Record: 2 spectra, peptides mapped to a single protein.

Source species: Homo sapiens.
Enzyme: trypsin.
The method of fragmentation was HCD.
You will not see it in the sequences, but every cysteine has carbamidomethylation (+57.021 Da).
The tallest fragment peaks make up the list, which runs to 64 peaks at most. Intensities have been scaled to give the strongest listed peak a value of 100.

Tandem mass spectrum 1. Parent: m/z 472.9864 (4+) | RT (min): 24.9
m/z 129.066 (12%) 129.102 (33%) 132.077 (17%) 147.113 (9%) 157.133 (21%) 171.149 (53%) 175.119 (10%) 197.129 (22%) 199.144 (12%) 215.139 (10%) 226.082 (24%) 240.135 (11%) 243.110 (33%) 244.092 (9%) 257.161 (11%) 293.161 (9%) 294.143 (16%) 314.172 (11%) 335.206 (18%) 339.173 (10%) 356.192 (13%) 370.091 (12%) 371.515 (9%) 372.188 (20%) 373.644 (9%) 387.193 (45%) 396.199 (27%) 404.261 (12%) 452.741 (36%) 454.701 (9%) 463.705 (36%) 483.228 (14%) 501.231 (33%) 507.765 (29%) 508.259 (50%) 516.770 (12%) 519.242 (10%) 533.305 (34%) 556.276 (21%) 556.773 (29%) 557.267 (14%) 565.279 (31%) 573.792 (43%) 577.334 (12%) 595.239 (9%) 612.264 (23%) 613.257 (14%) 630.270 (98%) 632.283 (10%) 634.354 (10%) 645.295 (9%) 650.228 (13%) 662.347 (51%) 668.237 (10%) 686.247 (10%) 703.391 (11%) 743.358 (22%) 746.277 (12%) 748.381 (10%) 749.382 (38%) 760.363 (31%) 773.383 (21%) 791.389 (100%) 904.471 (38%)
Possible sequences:
1. KQDEEINQIEEERTK (almost certain, 99%)
Labelled peaks: 129.10 = y1-H2O, 147.11 = y1, 240.14 = b2-NH3, 243.11 = internal NQ, 244.09 = internal QD, 257.16 = b2, 356.19 = internal INQ, 372.19 = b3, 387.19 = y6-H2O++, 396.20 = y6++, 404.26 = y3, 452.74 = y7++, 501.23 = b4, 507.77 = y8-H2O++, 508.26 = y8-NH3++, 516.77 = y8++, 533.31 = y4, 565.28 = y9-NH3++, 573.79 = y9++, 612.26 = b5-H2O, 630.27 = b5, 662.35 = y5, 743.36 = b6, 773.38 = y6-H2O, 791.39 = y6, 904.47 = y7

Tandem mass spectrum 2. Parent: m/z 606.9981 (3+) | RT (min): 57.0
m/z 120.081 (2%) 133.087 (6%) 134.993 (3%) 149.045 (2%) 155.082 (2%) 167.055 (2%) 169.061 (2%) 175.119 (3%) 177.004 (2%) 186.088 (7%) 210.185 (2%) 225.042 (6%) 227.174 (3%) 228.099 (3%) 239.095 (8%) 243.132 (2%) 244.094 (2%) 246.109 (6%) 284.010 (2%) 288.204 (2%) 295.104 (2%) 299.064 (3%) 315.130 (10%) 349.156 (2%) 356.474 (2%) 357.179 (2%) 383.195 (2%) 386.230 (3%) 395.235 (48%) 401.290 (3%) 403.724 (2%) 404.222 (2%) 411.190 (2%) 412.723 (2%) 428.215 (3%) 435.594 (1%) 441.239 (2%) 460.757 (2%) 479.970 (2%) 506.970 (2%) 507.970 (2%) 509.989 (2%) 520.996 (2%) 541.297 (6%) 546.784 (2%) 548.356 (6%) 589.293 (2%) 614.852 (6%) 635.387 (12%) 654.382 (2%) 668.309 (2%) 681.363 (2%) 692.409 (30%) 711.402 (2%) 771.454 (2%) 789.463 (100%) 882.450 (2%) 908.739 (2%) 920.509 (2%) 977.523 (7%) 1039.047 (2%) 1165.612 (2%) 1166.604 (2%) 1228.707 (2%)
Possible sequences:
1. ANELLLSTGMPGSFLIR (almost certain, 99%)
Labelled peaks: 120.08 = imm. F, 155.08 = internal PG, 169.06 = b2-NH3, 175.12 = y1, 186.09 = b2, 227.17 = internal LL, 228.10 = internal STG-H2O, 243.13 = internal EL, 244.09 = internal NE, 246.11 = internal STG, 288.20 = y2, 315.13 = b3, 357.18 = internal NEL, 386.23 = y7-H2O++, 395.24 = y7++, 401.29 = y3, 411.19 = b4-NH3, 428.22 = b4, 460.76 = y8++, 541.30 = b5, 548.36 = y4, 635.39 = y5, 654.38 = b6, 692.41 = y6, 771.45 = y7-H2O, 789.46 = y7, 882.45 = b9-NH3, 920.51 = y8, 977.52 = y9, 1165.61 = y11

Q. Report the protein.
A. SH2 domain-containing protein 4A (SH2D4A, Q9H788).

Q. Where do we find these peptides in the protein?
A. KQDEEINQIEEERTK (206-220), ANELLLSTGMPGSFLIR (357-373).

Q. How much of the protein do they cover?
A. 7% of the protein: 32 of 454 residues.